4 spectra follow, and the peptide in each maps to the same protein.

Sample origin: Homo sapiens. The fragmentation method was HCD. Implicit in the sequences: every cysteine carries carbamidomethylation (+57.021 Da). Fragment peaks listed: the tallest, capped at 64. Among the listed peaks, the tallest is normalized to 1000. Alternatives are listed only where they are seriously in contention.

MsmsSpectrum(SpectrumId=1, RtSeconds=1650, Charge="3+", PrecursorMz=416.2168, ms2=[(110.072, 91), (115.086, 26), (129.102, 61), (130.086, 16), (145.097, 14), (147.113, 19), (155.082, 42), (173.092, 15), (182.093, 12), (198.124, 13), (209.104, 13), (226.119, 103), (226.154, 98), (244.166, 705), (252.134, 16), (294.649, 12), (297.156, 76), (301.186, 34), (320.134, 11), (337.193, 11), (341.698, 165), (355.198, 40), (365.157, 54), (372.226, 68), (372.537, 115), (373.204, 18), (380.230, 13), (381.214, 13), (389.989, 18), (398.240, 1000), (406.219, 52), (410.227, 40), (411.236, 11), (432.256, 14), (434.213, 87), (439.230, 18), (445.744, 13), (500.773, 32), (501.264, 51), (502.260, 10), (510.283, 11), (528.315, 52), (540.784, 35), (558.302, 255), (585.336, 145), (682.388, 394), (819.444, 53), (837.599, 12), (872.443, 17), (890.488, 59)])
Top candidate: MPQAHPGLGGGPK (confidence 0.99)
Labelled peaks: 147.113 y1, 244.166 y2, 301.186 y3, 528.315 y6, 585.336 y7, 682.388 y8, 341.698 y8++, 819.444 y9, 410.227 y9++, 890.488 y10, 445.744 y10++, 558.302 y12++, 372.537 y12+++, 129.102 y1-H2O, 130.086 y1-NH3, 226.154 y2-H2O, 501.264 y11-NH3++, 155.082 internal PG, 198.124 internal PQ-CO, 209.104 internal AH, 226.119 internal PQ, 297.156 internal PQA, 434.213 internal PQAH, 439.230 internal PGLGGG, 110.072 immonium H

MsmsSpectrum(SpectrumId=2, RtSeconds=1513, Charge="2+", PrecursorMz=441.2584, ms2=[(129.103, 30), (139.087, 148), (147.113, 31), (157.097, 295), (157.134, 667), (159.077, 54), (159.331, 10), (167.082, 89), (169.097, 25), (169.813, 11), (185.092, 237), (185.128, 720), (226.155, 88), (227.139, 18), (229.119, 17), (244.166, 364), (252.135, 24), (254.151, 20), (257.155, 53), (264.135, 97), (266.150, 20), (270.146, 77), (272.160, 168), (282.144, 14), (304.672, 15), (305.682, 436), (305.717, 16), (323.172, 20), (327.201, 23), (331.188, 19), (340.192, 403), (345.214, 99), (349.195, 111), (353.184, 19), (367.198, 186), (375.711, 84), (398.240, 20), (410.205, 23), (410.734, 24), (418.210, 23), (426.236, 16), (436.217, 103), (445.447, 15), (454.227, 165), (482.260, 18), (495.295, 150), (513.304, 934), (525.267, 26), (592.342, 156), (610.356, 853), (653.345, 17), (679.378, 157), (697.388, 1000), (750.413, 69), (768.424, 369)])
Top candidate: LASPPATPK (confidence 0.99)
Labelled peaks: 147.113 y1, 244.166 y2, 345.214 y3, 513.304 y5, 257.155 y5++, 610.356 y6, 305.682 y6++, 697.388 y7, 349.195 y7++, 768.424 y8, 185.128 b2, 272.160 b3, 129.103 y1-H2O, 226.155 y2-H2O, 227.139 y2-NH3, 327.201 y3-H2O, 398.240 y4-H2O, 495.295 y5-H2O, 592.342 y6-H2O, 679.378 y7-H2O, 340.192 y7-H2O++, 750.413 y8-H2O, 375.711 y8-H2O++, 254.151 b3-H2O, 157.134 a2, 157.097 internal SP-CO, 159.077 internal AS, 167.082 internal SP-H2O, 169.097 internal PA, 185.092 internal SP, 252.135 internal PAT-H2O, 264.135 internal SPP-H2O, 266.150 internal PPA, 270.146 internal PAT, 282.144 internal SPP, 353.184 internal ASPP, 367.198 internal PPAT

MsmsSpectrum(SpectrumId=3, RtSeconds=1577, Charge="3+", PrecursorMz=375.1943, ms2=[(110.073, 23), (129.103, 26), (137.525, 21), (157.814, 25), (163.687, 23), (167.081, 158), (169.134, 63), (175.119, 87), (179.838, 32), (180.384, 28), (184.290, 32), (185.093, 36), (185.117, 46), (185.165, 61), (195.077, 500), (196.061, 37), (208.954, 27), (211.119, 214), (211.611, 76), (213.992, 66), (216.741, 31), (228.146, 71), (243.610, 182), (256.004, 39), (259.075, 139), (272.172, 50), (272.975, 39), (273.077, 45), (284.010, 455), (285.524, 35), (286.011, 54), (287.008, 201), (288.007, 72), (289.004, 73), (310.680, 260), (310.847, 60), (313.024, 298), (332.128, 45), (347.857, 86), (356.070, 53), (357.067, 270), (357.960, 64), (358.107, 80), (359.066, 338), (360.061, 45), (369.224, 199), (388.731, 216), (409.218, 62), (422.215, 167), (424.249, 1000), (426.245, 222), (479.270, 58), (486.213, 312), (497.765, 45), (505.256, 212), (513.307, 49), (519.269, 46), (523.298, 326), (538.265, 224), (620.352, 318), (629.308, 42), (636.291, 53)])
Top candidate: EM[Oxidation]ARPPGPPR (confidence 0.99)
Labelled peaks: 175.119 y1, 272.172 y2, 369.224 y3, 185.117 y3++, 426.245 y4, 523.298 y5, 620.352 y6, 310.680 y6++, 388.731 y7++, 424.249 y8++, 497.765 y9++, 409.218 y4-NH3, 259.075 b2-H2O, 486.213 b4-H2O, 243.610 b4-H2O++, 228.146 internal AR

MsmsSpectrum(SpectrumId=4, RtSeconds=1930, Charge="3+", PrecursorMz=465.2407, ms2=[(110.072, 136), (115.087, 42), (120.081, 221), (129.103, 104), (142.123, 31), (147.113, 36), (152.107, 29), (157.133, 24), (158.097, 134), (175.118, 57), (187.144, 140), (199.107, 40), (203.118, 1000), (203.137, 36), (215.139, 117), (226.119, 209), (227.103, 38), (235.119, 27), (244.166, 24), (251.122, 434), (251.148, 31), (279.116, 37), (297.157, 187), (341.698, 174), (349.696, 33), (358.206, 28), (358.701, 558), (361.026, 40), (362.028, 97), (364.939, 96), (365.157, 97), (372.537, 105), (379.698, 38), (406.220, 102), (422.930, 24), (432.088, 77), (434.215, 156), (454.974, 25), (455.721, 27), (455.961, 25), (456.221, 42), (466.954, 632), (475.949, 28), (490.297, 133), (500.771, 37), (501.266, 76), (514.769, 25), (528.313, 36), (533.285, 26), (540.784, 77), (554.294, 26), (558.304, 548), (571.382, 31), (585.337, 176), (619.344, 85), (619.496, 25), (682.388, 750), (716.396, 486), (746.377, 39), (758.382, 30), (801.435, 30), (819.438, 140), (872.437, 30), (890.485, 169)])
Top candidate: FMPQAHPGLGGGPK (confidence 0.99)
Labelled peaks: 147.113 y1, 244.166 y2, 358.206 y4, 528.313 y6, 585.337 y7, 682.388 y8, 341.698 y8++, 819.438 y9, 890.485 y10, 558.304 y12++, 372.537 y12+++, 279.116 b2, 129.103 y1-H2O, 501.266 y11-NH3++, 251.122 a2, 297.157 internal PQA, 434.215 internal PQAH, 110.072 immonium H, 120.081 immonium F

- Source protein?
  Transcription factor Gibbin (AHDC1, Q5TGY3).